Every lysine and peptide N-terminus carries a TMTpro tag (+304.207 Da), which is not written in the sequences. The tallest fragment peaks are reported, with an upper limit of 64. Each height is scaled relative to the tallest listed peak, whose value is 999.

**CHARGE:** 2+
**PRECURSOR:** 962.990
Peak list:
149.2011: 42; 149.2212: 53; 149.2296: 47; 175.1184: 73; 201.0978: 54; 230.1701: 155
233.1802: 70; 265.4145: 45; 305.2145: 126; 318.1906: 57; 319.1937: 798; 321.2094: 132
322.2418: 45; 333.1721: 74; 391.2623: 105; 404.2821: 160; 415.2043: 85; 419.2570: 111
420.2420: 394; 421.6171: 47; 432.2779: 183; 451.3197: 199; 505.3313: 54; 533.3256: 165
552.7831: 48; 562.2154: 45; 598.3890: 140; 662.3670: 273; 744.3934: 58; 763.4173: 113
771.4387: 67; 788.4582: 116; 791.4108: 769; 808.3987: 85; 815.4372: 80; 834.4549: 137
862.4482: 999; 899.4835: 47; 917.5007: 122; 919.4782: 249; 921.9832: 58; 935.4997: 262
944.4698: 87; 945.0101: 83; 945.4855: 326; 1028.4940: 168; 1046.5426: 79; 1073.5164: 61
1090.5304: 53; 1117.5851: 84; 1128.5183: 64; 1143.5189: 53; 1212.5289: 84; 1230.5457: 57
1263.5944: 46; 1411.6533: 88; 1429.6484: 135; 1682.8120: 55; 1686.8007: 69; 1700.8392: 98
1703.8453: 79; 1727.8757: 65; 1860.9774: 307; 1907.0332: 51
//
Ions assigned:
- 451.3197: y1
- 598.3890: y2
- 788.4582: y3
- 917.5007: y4
- 1046.5426: y5
- 1117.5851: y6
- 419.2570: b1
- 808.3987: b4
- 771.4387: y3-NH3
- 899.4835: y4-H2O
- 744.3934: b4-CH4SO
- 815.4372: b5-CH4SO
- 944.4698: b6-CH4SO
- 1073.5164: b7-CH4SO
- 1263.5944: b8-CH4SO
- 391.2623: a1
- 305.2145: whole tag
Proposed sequence: NM[+15.9949]QNAEEW[+3.9949]FK, 40%

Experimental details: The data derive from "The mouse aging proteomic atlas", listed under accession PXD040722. Sampled organism(s): Mus musculus. Digestion protease: trypsin. Note that the instrument was Orbitrap Fusion Lumos.